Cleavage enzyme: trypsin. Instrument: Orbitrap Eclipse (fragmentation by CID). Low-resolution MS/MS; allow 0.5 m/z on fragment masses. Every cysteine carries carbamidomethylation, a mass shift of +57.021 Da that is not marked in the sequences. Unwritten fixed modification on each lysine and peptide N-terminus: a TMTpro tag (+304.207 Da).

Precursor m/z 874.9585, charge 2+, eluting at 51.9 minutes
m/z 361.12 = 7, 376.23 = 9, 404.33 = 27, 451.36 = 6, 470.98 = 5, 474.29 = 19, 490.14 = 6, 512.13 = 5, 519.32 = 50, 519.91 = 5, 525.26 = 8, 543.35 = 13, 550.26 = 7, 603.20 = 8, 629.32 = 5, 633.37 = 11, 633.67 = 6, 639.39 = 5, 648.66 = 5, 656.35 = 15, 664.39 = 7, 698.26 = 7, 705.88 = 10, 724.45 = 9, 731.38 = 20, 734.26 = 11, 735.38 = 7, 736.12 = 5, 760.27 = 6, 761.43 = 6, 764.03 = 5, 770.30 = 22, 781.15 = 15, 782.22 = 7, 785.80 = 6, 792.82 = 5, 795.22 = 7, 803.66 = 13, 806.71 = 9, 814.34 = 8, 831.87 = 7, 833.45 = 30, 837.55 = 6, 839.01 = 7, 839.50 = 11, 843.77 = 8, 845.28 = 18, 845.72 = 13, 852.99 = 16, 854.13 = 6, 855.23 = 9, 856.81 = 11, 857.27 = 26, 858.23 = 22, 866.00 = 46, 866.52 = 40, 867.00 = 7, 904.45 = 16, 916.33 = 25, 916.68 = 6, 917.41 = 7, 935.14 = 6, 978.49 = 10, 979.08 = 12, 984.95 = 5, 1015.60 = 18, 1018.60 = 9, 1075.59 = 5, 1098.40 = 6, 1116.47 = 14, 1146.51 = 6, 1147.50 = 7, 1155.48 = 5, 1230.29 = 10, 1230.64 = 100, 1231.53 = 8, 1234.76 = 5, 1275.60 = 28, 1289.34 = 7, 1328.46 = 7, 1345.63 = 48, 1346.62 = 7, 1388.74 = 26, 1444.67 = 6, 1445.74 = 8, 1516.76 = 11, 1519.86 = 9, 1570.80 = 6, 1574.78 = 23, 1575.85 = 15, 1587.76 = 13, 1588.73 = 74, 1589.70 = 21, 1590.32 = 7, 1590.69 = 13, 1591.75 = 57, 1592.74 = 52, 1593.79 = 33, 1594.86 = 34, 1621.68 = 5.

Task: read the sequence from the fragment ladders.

Precursor: m/z 874.9585; charge: 2+; neutral mass: 1747.902 Da.

y ladder (C-terminus first), start = water + proton (19.018):
y 361.12: +342.10 = tentatively R + W, order unknown
y 474.29: +113.17 = L/I
y 603.20: +128.91 = E
y 731.38: +128.18 = tentatively Q, or A + G, order unknown
y 845.28: +113.90 = N
y 916.33: +71.05 = A
y 1015.60: +99.27 = V
y 1116.47: +100.87 = T
y 1230.64: +114.17 = N
y 1345.63: +114.99 = D
Interval from the last y ion to the full peptide (MH+): 403.28 = V with the terminal +304.21

b ions: N-terminus first, starting mass one proton (1.007):
b1 404.33: +403.32 = V with the terminal +304.21
b2 519.32: +114.99 = D
b3 633.37: +114.05 = N
b4 734.26: +100.89 = T
b5 833.45: +99.19 = V
b6 904.45: +71.00 = A
b7 1018.60: +114.15 = N
b8 1075.59: +56.99 = G
b9 1146.51: +70.92 = A
b10 1275.60: +129.09 = E
b11 1388.74: +113.14 = L/I
b12 1445.74: +57.00 = G
b13 1574.78: +129.04 = E
From the end of the b ladder to the whole peptide (MH+, less water): 156.12 = R

VDNTVANGAEIGER, calculated mass 1747.903 Da, is the peptide that was matched. Telling L from I takes more than these masses.

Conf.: confident, 99%
Peak identities:
- 361.12: y3
- 474.29: y4
- 603.20: y5
- 731.38: y7
- 845.28: y8
- 916.33: y9
- 1015.60: y10
- 1116.47: y11
- 1230.64: y12
- 1345.63: y13
- 404.33: b1
- 519.32: b2
- 633.37: b3
- 734.26: b4
- 833.45: b5
- 904.45: b6
- 1018.60: b7
- 1075.59: b8
- 1146.51: b9
- 1275.60: b10
- 1388.74: b11
- 1445.74: b12
- 1574.78: b13
- 656.35: y6-18
- 376.23: a1
- 866.00: p-18^2
- 735.38: b4 M+1
- 1231.53: y12 M+1
- 1346.62: y13 M+1
- 1575.85: b13 M+1